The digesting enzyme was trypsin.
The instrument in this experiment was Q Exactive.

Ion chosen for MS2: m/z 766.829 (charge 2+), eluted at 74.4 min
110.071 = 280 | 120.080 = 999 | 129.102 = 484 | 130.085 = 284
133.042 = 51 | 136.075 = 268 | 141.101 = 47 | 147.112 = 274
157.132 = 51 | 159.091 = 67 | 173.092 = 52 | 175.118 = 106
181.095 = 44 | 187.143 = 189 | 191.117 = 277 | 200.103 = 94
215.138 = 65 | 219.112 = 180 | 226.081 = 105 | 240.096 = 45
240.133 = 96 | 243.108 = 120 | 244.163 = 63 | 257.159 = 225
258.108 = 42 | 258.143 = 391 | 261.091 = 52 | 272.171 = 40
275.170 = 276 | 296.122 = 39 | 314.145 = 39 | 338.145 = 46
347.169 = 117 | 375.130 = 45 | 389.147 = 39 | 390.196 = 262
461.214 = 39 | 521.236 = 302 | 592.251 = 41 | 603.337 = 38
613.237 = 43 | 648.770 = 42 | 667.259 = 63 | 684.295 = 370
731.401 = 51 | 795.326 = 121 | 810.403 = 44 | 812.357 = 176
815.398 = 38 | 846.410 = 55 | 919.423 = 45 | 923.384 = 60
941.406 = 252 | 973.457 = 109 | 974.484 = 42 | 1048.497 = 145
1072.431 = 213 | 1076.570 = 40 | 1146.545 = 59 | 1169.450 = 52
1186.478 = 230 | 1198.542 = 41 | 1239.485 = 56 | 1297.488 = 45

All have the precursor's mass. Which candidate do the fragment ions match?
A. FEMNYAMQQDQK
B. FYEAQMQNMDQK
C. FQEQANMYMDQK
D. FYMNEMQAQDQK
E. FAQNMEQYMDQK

The peptide is FAQNMEQYMDQK (E). Matched b and y ions per candidate: 3 for A, 4 for B, 5 for C, 3 for D and 13 for E.

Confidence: almost certain, 99%
Fragment ions:
147.112	y1 +K
275.170	y2 +Q
390.196	y3 +D
521.236	y4 +M
684.295	y5 +Y
812.357	y6 +Q
941.406	y7 +E
1072.431	y8 +M
1186.478	y9 +N
219.112	b2 +FA
347.169	b3 +Q
461.214	b4 +N
592.251	b5 +M
129.102	y1-H2O
130.085	y1-NH3
257.159	y2-H2O
258.143	y2-NH3
795.326	y6-NH3
923.384	y7-H2O
1169.450	y9-NH3
648.770	y10-H2O++
191.117	a2
200.103	internal-AQ
240.096	internal-EQ-H2O
243.108	internal-QN
258.108	internal-EQ
261.091	internal-ME
314.145	internal-AQN
375.130	internal-NME
389.147	internal-MEQ
120.080	imm F
136.075	imm Y